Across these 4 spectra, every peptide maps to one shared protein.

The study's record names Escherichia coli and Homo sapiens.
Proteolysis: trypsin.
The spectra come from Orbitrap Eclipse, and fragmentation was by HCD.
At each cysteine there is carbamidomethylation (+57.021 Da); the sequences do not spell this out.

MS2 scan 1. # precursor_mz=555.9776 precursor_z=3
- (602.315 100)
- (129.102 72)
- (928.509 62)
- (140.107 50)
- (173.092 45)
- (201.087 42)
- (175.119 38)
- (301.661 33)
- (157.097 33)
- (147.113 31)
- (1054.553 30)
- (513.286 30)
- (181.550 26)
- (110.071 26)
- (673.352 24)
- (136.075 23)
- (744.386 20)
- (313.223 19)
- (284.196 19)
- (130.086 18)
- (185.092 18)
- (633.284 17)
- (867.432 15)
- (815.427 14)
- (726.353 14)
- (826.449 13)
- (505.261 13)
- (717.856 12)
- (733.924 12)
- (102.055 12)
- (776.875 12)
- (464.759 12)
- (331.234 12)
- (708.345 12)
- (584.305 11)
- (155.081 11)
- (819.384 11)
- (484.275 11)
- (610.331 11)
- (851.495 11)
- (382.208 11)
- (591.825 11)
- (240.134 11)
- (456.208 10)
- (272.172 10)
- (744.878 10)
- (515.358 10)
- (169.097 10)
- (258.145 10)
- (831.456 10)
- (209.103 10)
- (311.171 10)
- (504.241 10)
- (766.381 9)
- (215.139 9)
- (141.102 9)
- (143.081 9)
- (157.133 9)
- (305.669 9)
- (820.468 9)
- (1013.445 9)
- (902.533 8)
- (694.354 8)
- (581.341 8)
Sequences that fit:
* AEVK[+56.0262]KPAAAAAPGTAEK - strong, 90%
Peak annotations:
- 102.055: immonium E
- 129.102: y1-H2O
- 130.086: y1-NH3
- 147.113: y1
- 173.092: a2
- 201.087: b2
- 240.134: internal PAA
- 258.145: y2-H2O
- 301.661: y6^2
- 311.171: internal PAAA
- 382.208: internal PAAAA
- 456.208: internal PGTAE
- 484.275: b4
- 505.261: y5
- 584.305: y6-H2O
- 591.825: y13^2
- 602.315: y6
- 673.352: y7
- 744.386: y8
- 815.427: y9
- 851.495: b8
- 1054.553: y12

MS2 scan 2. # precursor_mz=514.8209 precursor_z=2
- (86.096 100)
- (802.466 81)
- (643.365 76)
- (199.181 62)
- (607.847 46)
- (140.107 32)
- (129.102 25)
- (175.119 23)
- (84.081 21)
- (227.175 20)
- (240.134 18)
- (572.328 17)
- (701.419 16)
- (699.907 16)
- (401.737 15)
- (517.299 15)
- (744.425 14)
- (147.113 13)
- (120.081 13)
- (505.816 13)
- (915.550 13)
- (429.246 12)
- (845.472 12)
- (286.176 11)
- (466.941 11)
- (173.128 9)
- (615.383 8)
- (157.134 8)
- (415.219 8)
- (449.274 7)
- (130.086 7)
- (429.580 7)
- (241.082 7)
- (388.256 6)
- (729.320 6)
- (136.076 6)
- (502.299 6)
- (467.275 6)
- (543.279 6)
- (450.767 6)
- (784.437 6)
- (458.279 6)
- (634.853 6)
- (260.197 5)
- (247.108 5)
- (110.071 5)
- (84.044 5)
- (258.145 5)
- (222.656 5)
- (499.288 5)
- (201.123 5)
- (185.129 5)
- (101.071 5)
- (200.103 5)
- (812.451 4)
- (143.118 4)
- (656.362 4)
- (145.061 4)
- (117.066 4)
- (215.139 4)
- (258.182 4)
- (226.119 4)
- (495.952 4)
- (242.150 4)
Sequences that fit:
* LLTK[+56.0262]EQLK - strong, 90%
Peak annotations:
- 84.044: immonium E-H2O
- 84.081: immonium K-NH3
- 86.096: immonium L/I
- 101.071: immonium Q
- 129.102: y1-H2O
- 130.086: y1-NH3
- 147.113: y1
- 199.181: a2
- 215.139: internal LT
- 227.175: b2
- 242.150: internal QL
- 258.182: internal TK[+56.0262]-CO
- 260.197: y2
- 286.176: internal TK[+56.0262]
- 388.256: y3
- 401.737: y6^2
- 415.219: internal TK[+56.0262]E
- 449.274: y7-H2O^2
- 458.279: y7^2
- 499.288: y4-H2O
- 505.816: precursor-H2O^2
- 517.299: y4
- 543.279: internal TK[+56.0262]EQ
- 701.419: y5
- 802.466: y6
- 915.550: y7

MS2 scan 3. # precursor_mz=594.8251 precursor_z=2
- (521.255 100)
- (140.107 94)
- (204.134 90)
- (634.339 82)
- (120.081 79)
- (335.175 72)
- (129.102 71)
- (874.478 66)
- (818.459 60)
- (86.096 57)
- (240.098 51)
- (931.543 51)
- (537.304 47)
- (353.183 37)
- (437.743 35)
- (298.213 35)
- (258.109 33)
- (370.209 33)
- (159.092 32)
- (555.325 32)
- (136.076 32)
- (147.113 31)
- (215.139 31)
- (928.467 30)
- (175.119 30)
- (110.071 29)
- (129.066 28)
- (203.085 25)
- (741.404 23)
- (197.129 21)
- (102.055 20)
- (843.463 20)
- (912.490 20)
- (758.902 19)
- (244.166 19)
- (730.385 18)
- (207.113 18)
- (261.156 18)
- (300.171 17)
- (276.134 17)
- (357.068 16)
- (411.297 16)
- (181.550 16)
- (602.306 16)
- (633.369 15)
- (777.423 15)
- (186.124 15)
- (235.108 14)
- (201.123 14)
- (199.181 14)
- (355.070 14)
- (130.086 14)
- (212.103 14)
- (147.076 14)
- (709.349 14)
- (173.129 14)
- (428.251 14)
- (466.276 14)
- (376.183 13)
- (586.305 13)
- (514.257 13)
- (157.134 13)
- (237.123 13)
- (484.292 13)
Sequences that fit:
* EQLK[+56.0262]IWMGK - strong, 90%
Peak annotations:
- 86.096: immonium L/I
- 102.055: a1
- 129.102: y1-H2O
- 130.086: y1-NH3
- 147.113: y1
- 159.092: immonium W
- 186.124: y2-H2O
- 204.134: y2
- 240.098: b2-H2O
- 258.109: b2
- 298.213: internal LK[+56.0262]
- 300.171: internal IW
- 335.175: y3
- 353.183: b3-H2O
- 411.297: internal LK[+56.0262]I
- 466.276: y7^2
- 484.292: internal K[+56.0262]IW
- 521.255: y4
- 537.304: b4-H2O
- 634.339: y5
- 818.459: y6
- 931.543: y7

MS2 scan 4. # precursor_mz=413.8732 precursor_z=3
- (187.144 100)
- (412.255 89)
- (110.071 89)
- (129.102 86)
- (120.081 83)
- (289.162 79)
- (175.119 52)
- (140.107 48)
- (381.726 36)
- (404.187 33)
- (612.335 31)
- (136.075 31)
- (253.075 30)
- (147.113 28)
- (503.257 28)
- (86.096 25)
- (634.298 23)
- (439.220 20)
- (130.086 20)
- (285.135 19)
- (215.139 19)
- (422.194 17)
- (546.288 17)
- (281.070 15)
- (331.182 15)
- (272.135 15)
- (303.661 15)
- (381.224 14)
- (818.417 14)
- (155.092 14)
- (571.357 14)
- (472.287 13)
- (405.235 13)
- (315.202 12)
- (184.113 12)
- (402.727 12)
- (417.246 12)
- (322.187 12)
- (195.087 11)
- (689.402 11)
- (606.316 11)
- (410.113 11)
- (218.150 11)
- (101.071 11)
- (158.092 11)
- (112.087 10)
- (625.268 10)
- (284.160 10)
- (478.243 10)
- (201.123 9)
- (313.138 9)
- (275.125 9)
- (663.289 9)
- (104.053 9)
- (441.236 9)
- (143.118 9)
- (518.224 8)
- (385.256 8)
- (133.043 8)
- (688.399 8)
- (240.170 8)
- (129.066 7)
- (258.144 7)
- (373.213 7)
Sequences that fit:
* FHHK[+56.0262]MVDNR - strong, 90%
Peak annotations:
- 104.053: immonium M
- 110.071: immonium H
- 112.087: immonium R-NH3
- 120.081: immonium F
- 158.092: y1-NH3
- 175.119: y1
- 272.135: y2-NH3
- 285.135: b2
- 289.162: y2
- 303.661: b4^2
- 404.187: y3
- 422.194: b3
- 478.243: y7^2
- 503.257: y4
- 606.316: b4
- 634.298: y5
- 818.417: y6

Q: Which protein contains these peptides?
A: Serpin H1 (SERPINH1, P50454, Homo sapiens).

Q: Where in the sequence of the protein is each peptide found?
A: AEVKKPAAAAAPGTAEK (19-35), FHHKMVDNR (214-222), LLTKEQLK (284-291), EQLKIWMGK (288-296).

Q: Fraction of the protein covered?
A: The peptides cover 39 of the 418 residues, i.e. 9%.